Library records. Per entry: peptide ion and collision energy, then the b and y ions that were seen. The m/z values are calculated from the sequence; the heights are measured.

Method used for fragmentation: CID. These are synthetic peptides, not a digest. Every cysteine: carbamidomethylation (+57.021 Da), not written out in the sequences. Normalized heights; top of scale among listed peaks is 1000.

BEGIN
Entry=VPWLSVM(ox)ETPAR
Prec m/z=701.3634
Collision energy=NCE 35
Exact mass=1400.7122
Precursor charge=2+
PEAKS
(343.209,210) "y3", (383.208,130) "b3", (444.257,180) "y4", (453.721,10) "y8++", (496.292,170) "b4"
(510.263,10) "y9++", (573.299,100) "y5", (583.324,70) "b5", (603.303,160) "y10++", (651.829,1000) "y11++"
(682.392,70) "b6", (720.334,200) "y6", (819.403,170) "y7", (829.428,40) "b7", (906.435,810) "y8"
(958.470,100) "b8", (1019.519,330) "y9", (1059.518,110) "b9", (1205.598,250) "y10", (1227.608,20) "b11"
(1302.651,10) "y11"
END

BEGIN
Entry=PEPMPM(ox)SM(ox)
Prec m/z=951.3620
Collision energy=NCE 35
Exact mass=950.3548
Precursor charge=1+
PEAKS
(455.196,20) "b4", (497.173,710) "y4", (628.214,10) "y5", (699.284,40) "b6", (725.267,1000) "y6"
(786.316,80) "b7", (854.309,20) "y7"
END

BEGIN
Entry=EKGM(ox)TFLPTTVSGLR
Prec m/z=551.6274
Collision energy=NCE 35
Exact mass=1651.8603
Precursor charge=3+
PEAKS
(345.224,235) "y3", (355.663,29) "b6++", (412.205,294) "b7++", (415.740,1000) "y8++", (432.257,441) "y4"
(460.731,59) "b8++", (472.282,206) "y9++", (511.255,118) "b9++", (531.325,382) "y5", (545.816,235) "y10++"
(561.779,29) "b10++", (611.313,265) "b11++", (632.373,147) "y6", (654.829,235) "b12++", (710.318,118) "b6"
(733.420,88) "y7", (823.402,676) "b7", (830.473,412) "y8"
END

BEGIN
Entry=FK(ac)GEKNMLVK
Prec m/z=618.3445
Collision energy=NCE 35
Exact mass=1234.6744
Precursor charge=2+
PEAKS
(246.181,120) "y2", (318.181,210) "b2", (359.265,50) "y3", (373.695,20) "b6++", (375.203,80) "b3"
(431.247,10) "y7++", (439.215,20) "b7++", (459.758,20) "y8++", (490.306,40) "y4", (495.758,60) "b8++"
(504.245,90) "b4", (544.810,280) "y9++", (545.292,20) "b9++", (604.349,90) "y5", (632.340,20) "b5"
(732.444,160) "y6", (746.383,20) "b6", (861.486,60) "y7", (877.424,100) "b7", (918.508,1000) "y8"
(990.508,340) "b8", (1088.613,20) "y9", (1089.576,460) "b9"
END

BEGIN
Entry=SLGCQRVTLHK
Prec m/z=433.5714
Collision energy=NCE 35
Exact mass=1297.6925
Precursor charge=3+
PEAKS
(201.123,70) "b2", (521.285,20) "y8++", (549.795,1000) "y9++", (576.801,10) "b10++", (606.338,10) "y10++"
END

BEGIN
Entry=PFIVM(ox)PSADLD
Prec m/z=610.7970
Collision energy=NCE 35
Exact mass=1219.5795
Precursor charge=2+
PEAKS
(245.128,38) "b2", (247.129,96) "y2", (358.213,96) "b3", (362.156,58) "y3", (433.193,58) "y4"
(457.281,231) "b4", (520.225,58) "y5", (604.316,212) "b5", (617.278,212) "y6", (701.369,38) "b6"
(764.313,231) "y7", (788.401,77) "b7", (859.438,173) "b8", (863.382,58) "y8", (974.465,1000) "b9"
(976.466,19) "y9", (1087.549,115) "b10"
END

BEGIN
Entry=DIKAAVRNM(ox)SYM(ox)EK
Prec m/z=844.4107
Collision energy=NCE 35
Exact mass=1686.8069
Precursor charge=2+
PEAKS
(730.355,333) "y12++", (754.457,667) "b7", (771.358,667) "b13++", (786.897,1000) "y13++"
END